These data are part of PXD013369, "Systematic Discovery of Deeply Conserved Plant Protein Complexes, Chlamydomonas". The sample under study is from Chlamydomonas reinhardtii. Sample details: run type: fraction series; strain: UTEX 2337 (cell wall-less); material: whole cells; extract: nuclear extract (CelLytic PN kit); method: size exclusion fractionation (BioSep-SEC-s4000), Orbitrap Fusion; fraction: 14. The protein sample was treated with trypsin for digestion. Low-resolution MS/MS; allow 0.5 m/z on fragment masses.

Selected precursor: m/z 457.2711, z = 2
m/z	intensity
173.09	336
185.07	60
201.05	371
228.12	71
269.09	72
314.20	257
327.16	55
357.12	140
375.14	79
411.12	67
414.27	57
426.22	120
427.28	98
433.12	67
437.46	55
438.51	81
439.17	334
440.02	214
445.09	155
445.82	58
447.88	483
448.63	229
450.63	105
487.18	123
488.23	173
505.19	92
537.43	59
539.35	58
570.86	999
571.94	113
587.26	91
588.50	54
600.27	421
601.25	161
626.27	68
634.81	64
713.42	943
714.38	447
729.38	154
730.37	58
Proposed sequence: SLLIDAGPK (0.90)
Calculated mass: 912.5280 Da
Protein: Peptidase M11 gametolysin domain-containing protein (CHLRE_13g605200v5, A0A2K3D1D8)
Observed mass: 912.528 Da
What each peak is:
173.09	336	a2+
185.07	60	unassigned
201.05	371	b2+
228.12	71	unassigned
269.09	72	unassigned
314.20	257	b3+
327.16	55	unassigned
357.12	140	y7++
375.14	79	unassigned
411.12	67	unassigned
414.27	57	unassigned
426.22	120	unassigned
427.28	98	b4+
433.12	67	unassigned
437.46	55	unassigned
438.51	81	unassigned
439.17	334	unassigned
440.02	214	unassigned
445.09	155	unassigned
445.82	58	unassigned
447.88	483	parent-H2O++
448.63	229	unassigned
450.63	105	unassigned
487.18	123	y5+
488.23	173	unassigned
505.19	92	unassigned
537.43	59	unassigned
539.35	58	unassigned
570.86	999	unassigned
571.94	113	unassigned
587.26	91	unassigned
588.50	54	unassigned
600.27	421	y6+
601.25	161	y6+ isotope
626.27	68	unassigned
634.81	64	unassigned
713.42	943	y7+
714.38	447	y7+ isotope
729.38	154	unassigned
730.37	58	unassigned